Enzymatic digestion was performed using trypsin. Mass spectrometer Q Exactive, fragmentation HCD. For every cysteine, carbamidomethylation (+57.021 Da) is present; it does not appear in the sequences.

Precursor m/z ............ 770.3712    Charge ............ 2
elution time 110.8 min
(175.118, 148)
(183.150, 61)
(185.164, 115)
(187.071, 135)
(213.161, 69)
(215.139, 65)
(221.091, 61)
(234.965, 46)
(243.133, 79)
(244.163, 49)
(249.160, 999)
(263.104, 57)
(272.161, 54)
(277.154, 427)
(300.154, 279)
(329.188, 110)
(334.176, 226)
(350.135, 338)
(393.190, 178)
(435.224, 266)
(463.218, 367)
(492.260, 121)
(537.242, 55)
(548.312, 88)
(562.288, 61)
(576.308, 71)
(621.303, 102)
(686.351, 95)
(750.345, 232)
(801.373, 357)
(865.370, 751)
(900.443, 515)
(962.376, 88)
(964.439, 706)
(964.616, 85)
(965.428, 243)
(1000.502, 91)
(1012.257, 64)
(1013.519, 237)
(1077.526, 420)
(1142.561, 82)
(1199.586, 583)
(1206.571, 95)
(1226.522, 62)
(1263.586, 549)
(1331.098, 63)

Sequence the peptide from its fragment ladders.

Converting the precursor at m/z 770.3712 (2+) to neutral mass gives 1538.728 Da.

y ladder, read from the C-terminal end, beginning with water plus a proton (19.018):
y1 175.118: +156.100 = R
y3 393.190: +218.072 = a gap that may be A + M(+15.99), or M + S (this step gives no order)
y4 492.260: +99.070 = V
y5 621.303: +129.043 = E
y6 750.345: +129.042 = E
y7 865.370: +115.025 = D
y8 964.439: +99.069 = V
y9 1077.526: +113.087 = L/I
y10 1206.571: +129.045 = E
y11 1263.586: +57.015 = G
MH+ minus the last y ion: 276.15 = a gap that may be L/I + Y (this step gives no order)

The b ions, taken from the N-terminus, build up from a proton (1.007):
b2 277.154: +276.147 = a gap that may be L/I + Y (this step gives no order)
b3 334.176: +57.022 = G
b4 463.218: +129.042 = E
b5 576.308: +113.090 = L/I

From these steps alone: (276.147 Da)GELVDEEV(218.072 Da)R. L stands for leucine or isoleucine, which have the same mass.

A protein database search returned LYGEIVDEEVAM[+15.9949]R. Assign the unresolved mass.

276.147: LY, 276.147 by calculation
218.072: AM[+15.9949], 218.073 by calculation
Its calculated mass is 1538.729 Da, and the precursor gives 1538.728.

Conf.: secure
Explained peaks: {"175.118": "y1", "185.164": "IV-CO internal", "187.071": "GE internal", "213.161": "IV internal", "215.139": "EI-CO internal", "221.091": "YG internal", "243.133": "EI internal", "249.160": "a2", "277.154": "b2", "300.154": "GEI internal", "334.176": "b3", "350.135": "YGE internal", "393.190": "y3", "435.224": "a4", "463.218": "b4", "492.260": "y4", "576.308": "b5", "621.303": "y5", "686.351": "y6-CH4SO", "750.345": "y6", "801.373": "y7-CH4SO", "865.370": "y7", "900.443": "y8-CH4SO", "964.439": "y8", "1013.519": "y9-CH4SO", "1077.526": "y9", "1142.561": "y10-CH4SO", "1199.586": "y11-CH4SO", "1206.571": "y10", "1263.586": "y11"}